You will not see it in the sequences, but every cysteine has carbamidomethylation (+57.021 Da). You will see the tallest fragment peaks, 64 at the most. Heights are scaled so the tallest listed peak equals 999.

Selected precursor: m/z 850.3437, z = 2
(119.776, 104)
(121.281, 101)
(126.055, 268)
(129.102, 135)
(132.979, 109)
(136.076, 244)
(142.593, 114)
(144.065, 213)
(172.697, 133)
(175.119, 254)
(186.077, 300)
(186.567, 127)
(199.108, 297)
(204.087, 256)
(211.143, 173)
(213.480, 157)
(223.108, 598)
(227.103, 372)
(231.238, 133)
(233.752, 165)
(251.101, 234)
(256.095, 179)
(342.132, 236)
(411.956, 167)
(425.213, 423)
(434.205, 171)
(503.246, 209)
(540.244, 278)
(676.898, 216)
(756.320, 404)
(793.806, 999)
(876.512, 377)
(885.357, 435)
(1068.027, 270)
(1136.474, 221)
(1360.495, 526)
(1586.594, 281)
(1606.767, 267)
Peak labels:
| m/z | ion |
|---|---|
| 136.076 | immonium Y |
| 175.119 | y1 |
| 211.143 | b2 |
| 425.213 | y3 |
| 540.244 | y4 |
| 756.320 | y6 |
| 793.806 | y13++ |
| 885.357 | y7 |
| 1360.495 | y11 |
| 1586.594 | y13 |
Ranked matches:
* IPEDDNMETDDYSR, probability 0.99
Formula: C68H102N18O31S; Bonds covered: 8 of 13; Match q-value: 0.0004; Measured neutral mass: 1698.673 Da; Order not fixed by the main ion series: D4-M7, T9-D10, Y12-S13

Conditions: The enzyme used for digestion was trypsin. Method used for fragmentation: HCD.